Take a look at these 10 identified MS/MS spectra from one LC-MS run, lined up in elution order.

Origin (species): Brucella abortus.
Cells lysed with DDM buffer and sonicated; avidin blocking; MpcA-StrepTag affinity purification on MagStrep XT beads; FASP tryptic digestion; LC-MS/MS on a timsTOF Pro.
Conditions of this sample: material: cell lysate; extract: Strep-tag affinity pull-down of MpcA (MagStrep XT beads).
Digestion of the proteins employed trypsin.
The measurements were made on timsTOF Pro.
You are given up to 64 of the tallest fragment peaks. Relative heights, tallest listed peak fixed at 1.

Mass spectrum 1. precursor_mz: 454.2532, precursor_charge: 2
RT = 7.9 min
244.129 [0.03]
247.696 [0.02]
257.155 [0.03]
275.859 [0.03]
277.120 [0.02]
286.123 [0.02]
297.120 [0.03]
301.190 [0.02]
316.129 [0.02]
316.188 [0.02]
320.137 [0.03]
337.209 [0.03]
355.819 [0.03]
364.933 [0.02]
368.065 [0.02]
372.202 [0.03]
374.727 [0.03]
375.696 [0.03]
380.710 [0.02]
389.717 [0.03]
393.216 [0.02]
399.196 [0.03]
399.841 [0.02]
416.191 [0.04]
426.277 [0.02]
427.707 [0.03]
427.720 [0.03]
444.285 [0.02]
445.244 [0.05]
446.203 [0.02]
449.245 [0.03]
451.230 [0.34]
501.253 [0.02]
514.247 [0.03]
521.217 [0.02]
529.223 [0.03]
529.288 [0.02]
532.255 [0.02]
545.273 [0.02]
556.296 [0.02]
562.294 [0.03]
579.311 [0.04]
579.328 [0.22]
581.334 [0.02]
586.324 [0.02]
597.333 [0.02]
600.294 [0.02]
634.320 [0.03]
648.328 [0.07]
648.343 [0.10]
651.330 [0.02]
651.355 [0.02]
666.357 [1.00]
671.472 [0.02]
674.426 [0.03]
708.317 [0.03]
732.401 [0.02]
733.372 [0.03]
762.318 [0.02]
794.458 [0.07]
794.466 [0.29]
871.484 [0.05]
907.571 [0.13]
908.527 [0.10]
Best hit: [Acetyl]-AKSKFER (98%)
Order taken from the database: F5-R7
Peaks accounted for: int(FE) at 277.120, a3 at 301.190, prec-H2O++ at 445.244, y3 at 451.230, y4-NH3 at 562.294, y4 at 579.328, b5-H2O at 586.324, y5-H2O at 648.343, y5 at 666.357, y6 at 794.458

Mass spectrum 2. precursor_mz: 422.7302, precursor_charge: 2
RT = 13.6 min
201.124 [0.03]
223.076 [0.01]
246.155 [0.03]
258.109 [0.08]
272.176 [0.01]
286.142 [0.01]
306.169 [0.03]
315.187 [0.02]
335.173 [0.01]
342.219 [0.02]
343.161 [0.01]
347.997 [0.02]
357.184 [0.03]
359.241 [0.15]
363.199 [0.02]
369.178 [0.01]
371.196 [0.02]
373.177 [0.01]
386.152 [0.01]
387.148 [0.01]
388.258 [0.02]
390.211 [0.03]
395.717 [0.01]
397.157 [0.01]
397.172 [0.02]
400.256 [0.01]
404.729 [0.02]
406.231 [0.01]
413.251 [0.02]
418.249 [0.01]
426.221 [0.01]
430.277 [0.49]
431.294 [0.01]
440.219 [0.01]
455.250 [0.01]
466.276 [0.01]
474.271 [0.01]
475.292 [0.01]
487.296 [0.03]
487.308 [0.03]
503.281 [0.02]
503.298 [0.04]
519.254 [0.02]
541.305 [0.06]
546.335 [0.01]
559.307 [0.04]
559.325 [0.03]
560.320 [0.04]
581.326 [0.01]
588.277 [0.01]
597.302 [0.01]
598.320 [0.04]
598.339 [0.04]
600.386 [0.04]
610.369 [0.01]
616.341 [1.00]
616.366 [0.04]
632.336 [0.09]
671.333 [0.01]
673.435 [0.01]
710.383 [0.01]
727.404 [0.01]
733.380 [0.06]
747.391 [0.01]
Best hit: EVGEAIAR (99%)
Order taken from the database: E1-V2, A7-R8
Peaks accounted for: a2 at 201.124, y2 at 246.155, int(GEA) at 258.109, b3 at 286.142, y3-NH3 at 342.219, y3 at 359.241, int(GEAI) at 371.196, b4-H2O at 397.172, y4-NH3 at 413.251, y4 at 430.277, y5-H2O at 541.305, y5 at 559.325, y6-H2O at 598.339, y6 at 616.341

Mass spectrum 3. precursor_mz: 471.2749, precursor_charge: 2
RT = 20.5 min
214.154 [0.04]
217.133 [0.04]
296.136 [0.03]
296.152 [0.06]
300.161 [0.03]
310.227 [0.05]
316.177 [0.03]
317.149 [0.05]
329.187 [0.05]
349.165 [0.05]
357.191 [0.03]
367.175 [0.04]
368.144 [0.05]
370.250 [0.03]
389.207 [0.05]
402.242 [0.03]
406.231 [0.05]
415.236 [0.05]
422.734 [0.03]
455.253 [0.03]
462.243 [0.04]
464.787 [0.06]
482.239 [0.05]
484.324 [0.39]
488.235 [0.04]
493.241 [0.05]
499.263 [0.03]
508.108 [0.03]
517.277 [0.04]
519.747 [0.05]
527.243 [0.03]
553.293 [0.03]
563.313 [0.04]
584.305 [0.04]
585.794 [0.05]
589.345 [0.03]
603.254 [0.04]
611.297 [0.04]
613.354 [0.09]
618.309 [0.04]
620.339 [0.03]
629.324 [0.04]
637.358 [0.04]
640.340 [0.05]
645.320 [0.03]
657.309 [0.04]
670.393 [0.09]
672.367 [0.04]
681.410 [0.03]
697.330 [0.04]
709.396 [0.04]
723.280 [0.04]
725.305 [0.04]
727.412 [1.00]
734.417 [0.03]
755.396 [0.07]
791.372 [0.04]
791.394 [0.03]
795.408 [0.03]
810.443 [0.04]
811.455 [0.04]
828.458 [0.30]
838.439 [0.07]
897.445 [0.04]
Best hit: LTGGEPLVR (99%)
Order taken from the database: P6-R9
Peaks accounted for: b4 at 329.187, y3-NH3 at 370.250, y4 at 484.324, y6 at 670.393, y7-H2O at 709.396, y7 at 727.412, y8-H2O at 810.443, y8 at 828.458

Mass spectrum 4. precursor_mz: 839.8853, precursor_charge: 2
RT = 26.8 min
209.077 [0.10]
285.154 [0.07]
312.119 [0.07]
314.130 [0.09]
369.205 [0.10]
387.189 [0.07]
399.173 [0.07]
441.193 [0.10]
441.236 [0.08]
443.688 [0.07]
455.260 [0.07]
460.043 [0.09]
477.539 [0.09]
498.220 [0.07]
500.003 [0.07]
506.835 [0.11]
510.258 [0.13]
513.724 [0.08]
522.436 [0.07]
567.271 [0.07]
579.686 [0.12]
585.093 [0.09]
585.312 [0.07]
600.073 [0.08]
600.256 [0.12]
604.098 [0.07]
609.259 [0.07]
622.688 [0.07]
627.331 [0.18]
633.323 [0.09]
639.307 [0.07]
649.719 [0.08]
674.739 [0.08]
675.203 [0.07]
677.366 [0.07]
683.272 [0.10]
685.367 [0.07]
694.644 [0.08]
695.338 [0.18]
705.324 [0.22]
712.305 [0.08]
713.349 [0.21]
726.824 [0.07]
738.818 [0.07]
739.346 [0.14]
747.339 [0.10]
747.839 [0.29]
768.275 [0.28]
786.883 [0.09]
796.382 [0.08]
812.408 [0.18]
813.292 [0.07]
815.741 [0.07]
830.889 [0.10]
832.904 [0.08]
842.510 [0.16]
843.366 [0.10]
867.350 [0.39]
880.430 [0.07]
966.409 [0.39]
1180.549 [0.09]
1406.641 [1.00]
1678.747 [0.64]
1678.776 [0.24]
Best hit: GQSPETLVVAC[Carbamidomethyl]C[Carbamidomethyl]DSR (99%)
Order taken from the database: G1-Q2, P4-E5, A10-R15
Peaks accounted for: int(PETL) at 441.236, b6 at 600.256, b7-H2O at 695.338, b7 at 713.349, y13-NH3++ at 738.818, y13++ at 747.339, y6 at 768.275, b8 at 812.408, prec-H2O++ at 830.889, y7 at 867.350, y8 at 966.409, y10 at 1180.549, y12 at 1406.641, prec at 1678.747

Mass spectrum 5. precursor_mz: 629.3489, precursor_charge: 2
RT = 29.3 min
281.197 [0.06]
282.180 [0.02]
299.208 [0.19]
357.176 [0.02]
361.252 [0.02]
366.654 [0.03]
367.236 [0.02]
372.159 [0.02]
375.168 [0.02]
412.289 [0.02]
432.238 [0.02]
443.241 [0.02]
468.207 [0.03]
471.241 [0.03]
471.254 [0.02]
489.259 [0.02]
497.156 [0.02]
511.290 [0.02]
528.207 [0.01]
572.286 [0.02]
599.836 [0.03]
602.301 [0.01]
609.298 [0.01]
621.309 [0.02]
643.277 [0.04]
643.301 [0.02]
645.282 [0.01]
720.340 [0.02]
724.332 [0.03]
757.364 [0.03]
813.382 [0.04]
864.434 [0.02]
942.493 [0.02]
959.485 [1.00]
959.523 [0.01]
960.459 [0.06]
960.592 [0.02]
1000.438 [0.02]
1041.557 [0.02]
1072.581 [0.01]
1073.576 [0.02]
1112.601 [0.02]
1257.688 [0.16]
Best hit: GKIPELMGDVAK (90%)
Order taken from the database: G1-K2, P4-M7, V10-K12
Peaks accounted for: b3-H2O at 281.197, b3-NH3 at 282.180, b3 at 299.208, y4 at 432.238, b9++ at 471.241, y5-H2O at 471.254, y5 at 489.259, y6-H2O at 602.301, int(PELMGD) at 643.277, y9 at 959.485, y10 at 1072.581, prec at 1257.688

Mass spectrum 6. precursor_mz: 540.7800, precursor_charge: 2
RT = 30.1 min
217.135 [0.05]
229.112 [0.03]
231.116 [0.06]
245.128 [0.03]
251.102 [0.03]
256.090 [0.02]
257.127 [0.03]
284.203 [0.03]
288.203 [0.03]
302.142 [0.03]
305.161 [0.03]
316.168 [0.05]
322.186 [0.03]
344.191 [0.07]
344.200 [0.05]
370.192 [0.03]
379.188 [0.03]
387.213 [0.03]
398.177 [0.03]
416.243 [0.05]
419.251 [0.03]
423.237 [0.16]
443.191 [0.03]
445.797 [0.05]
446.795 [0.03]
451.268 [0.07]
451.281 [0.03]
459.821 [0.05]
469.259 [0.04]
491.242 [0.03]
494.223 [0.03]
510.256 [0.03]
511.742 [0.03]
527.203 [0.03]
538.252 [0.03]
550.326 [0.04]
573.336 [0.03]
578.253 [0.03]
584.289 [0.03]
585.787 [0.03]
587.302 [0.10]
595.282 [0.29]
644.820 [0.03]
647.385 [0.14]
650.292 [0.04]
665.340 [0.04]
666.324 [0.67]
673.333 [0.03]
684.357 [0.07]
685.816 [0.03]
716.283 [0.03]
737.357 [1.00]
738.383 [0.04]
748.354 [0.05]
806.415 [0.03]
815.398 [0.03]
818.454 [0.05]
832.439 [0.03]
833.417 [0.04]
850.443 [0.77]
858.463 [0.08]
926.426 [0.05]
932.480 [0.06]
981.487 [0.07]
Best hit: VMLAAGDTFR (99%)
Order taken from the database: F9-R10
Peaks accounted for: b2 at 231.116, y2-NH3 at 305.161, int(MLA) at 316.168, y2 at 322.186, b3 at 344.200, y3 at 423.237, y9++ at 491.242, y4 at 538.252, y5-NH3 at 578.253, y5 at 595.282, y6 at 666.324, y7 at 737.357, y8-H2O at 832.439, y8-NH3 at 833.417, y8 at 850.443, y9 at 981.487
Another precursor seems to contribute: DLTKEPLGEDKDGNPVYLR, charge 4, m/z 540.53; its peaks: y2 at 288.203, y3 at 451.268, b5 at 587.302, y5 at 647.385, b6 at 684.357, y7 at 818.454

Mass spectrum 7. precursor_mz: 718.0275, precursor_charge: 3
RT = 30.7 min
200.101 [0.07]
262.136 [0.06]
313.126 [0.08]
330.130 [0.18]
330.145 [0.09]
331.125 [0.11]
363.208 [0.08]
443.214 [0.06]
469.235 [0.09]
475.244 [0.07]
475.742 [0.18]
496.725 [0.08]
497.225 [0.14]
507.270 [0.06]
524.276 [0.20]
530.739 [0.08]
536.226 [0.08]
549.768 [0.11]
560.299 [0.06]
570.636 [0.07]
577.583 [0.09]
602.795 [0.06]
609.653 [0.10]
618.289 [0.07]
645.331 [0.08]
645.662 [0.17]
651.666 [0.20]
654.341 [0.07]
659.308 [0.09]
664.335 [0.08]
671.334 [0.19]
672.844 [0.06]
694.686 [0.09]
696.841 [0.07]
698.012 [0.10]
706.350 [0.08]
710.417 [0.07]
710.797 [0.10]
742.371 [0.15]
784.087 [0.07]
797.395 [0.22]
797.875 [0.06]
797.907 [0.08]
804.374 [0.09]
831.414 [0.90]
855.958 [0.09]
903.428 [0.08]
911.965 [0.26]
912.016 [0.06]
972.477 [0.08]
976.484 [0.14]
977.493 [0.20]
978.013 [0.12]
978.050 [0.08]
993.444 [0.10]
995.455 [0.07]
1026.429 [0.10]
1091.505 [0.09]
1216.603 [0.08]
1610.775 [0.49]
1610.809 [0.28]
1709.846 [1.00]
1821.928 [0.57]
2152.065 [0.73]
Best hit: AEELVQAAHIVC[Carbamidomethyl]PYSHATR (90%)
Order taken from the database: A1-E2, Q6-A7, A8-H9, I10-C12, P13-H16, A17-R19
Peaks accounted for: b3 at 330.130, b4 at 443.214, b9++ at 475.244, b5-H2O at 524.276, y12++ at 706.350, y14-NH3++ at 797.395, y7 at 831.414, b16++ at 903.428, y16++ at 911.965, y17++ at 976.484, y14 at 1610.775, y15 at 1709.846, prec at 2152.065

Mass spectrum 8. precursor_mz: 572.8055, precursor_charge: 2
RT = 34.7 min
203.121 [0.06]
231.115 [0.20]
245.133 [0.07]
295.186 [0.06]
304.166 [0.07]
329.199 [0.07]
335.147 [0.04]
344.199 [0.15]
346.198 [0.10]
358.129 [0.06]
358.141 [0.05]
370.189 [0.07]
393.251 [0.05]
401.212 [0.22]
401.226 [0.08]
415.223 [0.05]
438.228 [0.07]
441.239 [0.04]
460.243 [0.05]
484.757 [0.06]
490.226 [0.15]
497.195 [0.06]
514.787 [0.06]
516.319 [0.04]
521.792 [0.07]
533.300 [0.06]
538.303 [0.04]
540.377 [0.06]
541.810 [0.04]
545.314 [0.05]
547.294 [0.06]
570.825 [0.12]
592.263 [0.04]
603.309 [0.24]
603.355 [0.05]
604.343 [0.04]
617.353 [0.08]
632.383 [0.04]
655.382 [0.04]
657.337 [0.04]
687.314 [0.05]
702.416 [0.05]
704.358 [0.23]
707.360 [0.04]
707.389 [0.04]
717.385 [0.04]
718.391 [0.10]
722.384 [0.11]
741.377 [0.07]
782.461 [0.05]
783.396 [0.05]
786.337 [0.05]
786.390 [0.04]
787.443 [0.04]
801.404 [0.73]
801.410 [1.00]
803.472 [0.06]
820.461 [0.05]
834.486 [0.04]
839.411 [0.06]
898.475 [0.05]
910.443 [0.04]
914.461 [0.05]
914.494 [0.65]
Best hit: VMLPTLGEER (99%)
Order taken from the database: V1-M2, G7-E8, E9-R10
Peaks accounted for: a2 at 203.121, b2 at 231.115, int(ML) at 245.133, y2 at 304.166, b3 at 344.199, y7++ at 401.212, y4 at 490.226, y5 at 603.309, b6 at 655.382, y6 at 704.358, y7-H2O at 783.396, y7 at 801.410, y8 at 914.494

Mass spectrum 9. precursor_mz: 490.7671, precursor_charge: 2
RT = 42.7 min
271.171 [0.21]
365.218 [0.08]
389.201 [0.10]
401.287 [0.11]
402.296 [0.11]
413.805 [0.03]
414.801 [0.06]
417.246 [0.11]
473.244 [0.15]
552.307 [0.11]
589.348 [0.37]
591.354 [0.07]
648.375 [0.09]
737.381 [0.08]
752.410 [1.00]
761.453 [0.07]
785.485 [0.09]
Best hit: DLYGMLLR (90%)
Order taken from the database: D1-L2, G4-M5, L6-R8
Peaks accounted for: y3 at 401.287, y5 at 589.348, y6 at 752.410

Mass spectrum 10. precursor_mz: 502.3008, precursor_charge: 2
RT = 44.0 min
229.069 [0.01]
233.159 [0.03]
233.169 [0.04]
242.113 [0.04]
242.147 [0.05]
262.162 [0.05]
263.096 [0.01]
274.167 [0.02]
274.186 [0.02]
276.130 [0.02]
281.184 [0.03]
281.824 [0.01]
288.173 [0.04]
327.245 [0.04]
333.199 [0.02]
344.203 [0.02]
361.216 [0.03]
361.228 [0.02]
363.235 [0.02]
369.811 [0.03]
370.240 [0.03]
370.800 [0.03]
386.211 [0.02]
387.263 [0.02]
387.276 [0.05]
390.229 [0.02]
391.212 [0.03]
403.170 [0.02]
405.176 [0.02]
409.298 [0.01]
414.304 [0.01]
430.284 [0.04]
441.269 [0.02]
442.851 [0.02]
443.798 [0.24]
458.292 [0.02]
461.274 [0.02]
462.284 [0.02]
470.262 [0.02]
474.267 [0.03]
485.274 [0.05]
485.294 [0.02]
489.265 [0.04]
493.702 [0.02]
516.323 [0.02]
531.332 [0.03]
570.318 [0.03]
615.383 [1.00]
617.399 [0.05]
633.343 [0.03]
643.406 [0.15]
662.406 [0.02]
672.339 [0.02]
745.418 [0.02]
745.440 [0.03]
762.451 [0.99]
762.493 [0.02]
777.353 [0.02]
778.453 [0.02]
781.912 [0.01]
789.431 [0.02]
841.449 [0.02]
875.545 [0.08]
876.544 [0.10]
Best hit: GALFLDLVR (99%)
Order taken from the database: G1-A2, L5-D6, V8-R9
Peaks accounted for: b3 at 242.147, y2 at 274.186, y3-NH3 at 370.240, y3 at 387.276, int(LDLV) at 441.269, y4-NH3 at 485.274, y5 at 615.383, y6-NH3 at 745.418, y6 at 762.451, y7 at 875.545